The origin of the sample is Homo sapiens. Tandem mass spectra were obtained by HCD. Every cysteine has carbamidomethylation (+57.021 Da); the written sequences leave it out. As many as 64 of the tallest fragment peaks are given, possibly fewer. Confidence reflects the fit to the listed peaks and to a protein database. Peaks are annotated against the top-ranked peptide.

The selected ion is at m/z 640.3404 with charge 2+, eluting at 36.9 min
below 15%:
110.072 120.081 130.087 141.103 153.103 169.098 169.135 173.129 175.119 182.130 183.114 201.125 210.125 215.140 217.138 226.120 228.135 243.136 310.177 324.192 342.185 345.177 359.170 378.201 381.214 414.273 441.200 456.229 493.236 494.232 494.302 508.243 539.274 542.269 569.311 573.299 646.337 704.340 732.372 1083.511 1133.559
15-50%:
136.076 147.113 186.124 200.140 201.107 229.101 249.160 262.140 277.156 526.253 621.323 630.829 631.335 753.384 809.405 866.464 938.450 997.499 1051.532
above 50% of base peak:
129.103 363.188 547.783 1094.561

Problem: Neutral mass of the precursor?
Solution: From (m/z − 1.00728) × 2 we get 1278.666 Da.

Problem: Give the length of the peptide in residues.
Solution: Its length is 11 residues.

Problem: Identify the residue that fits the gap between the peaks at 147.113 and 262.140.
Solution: The residue matching the gap of 115.027 is aspartate (D), residue mass 115.027.

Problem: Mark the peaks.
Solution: 147.113 is y1 +K, 262.140 is y2 +D, 363.188 is y3 +T, 526.253 is y4 +Y, 753.384 is y6 +NL, 866.464 is y7 +I, 997.499 is y8 +M, 1094.561 is y9 +P, 547.783 is y9^2, 186.124 is b2 +GK, 129.103 is y1-18, 130.087 is y1-17, 345.177 is y3-18, 508.243 is y4-18, 621.323 is y5-18, 539.274 is y9-17^2, 169.098 is b2-17, 631.335 is precursor-18^2, 200.140 is IN-28 internal, 201.107 is PM-28 internal, 228.135 is IN internal, 229.101 is PM internal, 249.160 is LY-28 internal, 277.156 is LY internal, 342.185 is PMI internal, 378.201 is LYT internal, 456.229 is PMIN internal, 569.311 is PMINL internal, 136.076 is Y immonium

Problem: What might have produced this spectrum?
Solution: GKPMINLYTDK
Estimated confidence: 0.99
Lower-ranked matches: none in contention

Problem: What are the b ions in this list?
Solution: b2.